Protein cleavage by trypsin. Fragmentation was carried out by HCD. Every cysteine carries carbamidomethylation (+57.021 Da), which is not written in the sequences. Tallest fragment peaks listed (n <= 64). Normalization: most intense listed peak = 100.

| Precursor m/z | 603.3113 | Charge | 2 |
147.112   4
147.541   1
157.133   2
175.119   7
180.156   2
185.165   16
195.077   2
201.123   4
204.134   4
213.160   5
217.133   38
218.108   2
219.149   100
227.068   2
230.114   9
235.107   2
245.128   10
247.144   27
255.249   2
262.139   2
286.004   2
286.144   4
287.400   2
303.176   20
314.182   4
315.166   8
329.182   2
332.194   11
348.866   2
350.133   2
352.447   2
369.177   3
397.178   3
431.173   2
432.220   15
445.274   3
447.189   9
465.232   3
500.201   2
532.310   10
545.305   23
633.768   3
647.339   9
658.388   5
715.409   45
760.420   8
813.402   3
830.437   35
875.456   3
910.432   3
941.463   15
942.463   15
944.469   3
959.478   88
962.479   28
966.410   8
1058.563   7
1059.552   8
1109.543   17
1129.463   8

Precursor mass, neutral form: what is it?
In daltons, 1204.608, from (m/z − 1.00728) × 2.

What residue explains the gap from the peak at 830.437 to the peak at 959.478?
Observed 129.041, residue mass 129.043, matched to glutamate (E).

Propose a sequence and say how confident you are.
FVEDGLIEQR
How sure: almost certain, 99%

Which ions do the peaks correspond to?
175.119 y1, 219.149 a2, 247.144 b2, 303.176 y2, 432.220 y3, 545.305 y4, 658.388 y5, 715.409 y6, 813.402 y7-NH3, 830.437 y7, 941.463 y8-H2O, 942.463 y8-H2O 13C, 959.478 y8

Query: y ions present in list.
y1, y2, y3, y4, y5, y6, y7 and y8.